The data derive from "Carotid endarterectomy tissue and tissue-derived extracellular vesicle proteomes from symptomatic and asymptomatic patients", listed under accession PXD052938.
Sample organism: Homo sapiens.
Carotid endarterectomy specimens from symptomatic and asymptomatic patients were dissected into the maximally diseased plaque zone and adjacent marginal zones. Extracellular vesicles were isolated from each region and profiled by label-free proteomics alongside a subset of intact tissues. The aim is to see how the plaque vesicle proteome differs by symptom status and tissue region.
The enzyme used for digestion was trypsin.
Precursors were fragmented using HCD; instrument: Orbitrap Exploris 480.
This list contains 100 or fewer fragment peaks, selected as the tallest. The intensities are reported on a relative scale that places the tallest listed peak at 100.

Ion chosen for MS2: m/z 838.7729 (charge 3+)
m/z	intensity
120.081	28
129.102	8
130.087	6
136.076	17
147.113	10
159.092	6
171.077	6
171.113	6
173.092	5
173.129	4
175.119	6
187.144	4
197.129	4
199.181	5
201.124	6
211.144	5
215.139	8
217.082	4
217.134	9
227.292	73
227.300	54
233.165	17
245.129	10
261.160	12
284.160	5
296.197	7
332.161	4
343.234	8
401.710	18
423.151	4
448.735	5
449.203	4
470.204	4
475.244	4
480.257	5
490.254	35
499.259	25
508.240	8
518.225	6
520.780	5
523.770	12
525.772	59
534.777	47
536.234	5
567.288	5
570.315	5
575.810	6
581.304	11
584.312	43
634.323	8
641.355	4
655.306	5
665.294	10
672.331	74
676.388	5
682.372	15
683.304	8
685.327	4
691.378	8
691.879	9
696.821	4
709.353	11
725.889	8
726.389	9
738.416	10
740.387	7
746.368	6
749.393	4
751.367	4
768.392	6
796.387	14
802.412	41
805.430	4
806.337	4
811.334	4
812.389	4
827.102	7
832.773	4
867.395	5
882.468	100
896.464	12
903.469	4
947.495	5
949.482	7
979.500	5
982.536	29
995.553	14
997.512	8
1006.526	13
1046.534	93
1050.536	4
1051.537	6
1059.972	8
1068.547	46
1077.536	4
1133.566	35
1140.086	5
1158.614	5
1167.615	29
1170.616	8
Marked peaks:
y1 +K	147.113
y3 +PV	343.234
y6 +SGM[Oxidation]	634.323
y8 +PA	802.412
y8(2+)	401.710
y9 +F	949.482
y9(2+)	475.244
y10 +P	1046.534
y10(2+)	523.770
y11 +S	1133.566
y11(2+)	567.288
b2 +LS	201.124
b5 +AHA	480.257
b6 +T	581.304
b8 +PA	749.393
b9 +F	896.464
b9(2+)	448.735
b10 +T	997.512
b10(2+)	499.259
b11 +A	1068.547
b11(2+)	534.777
b12 +V	1167.615
b12(2+)	584.312
b14(2+) +LT	691.378
y1-H2O	129.102
y1-NH3	130.087
y8-CH4SO	738.416
y10-CH4SO	982.536
y12-CH4SO	1170.616
b10-H2O	979.500
b10-H2O(2+)	490.254
b11-H2O	1050.536
b11-H2O(2+)	525.772
b14-H2O(2+)	682.372
b15-H2O(2+)	725.889
b22-H2O(2+)	1077.536
a2	173.129
precursor-H2O(3+)	832.773
int AV	171.113
int AT	173.092
int LT-CO	187.144
int PV	197.129
int LT	215.139
int PF-CO	217.134
int PF	245.129
int SPF	332.161
immonium F	120.081
b14(2+) isotope	691.879
b15-H2O(2+) isotope	726.389
b11-H2O isotope	1051.537
Candidate: LSAHATPAFTAVLTSPFPASGM[Oxidation]PVK (very strong)
PTMs: oxidation on M22 | Molecular formula: C115H180N28O33S | Matched intensity: 57% | Source protein: Collagen alpha-2(VIII) chain (COL8A2, P25067) | Protein's organism: Homo sapiens | Stretches of unproven order: L1-S2, A3-A5, P7-A8, L13-T14, P18-A19, S20-M22, P23-V24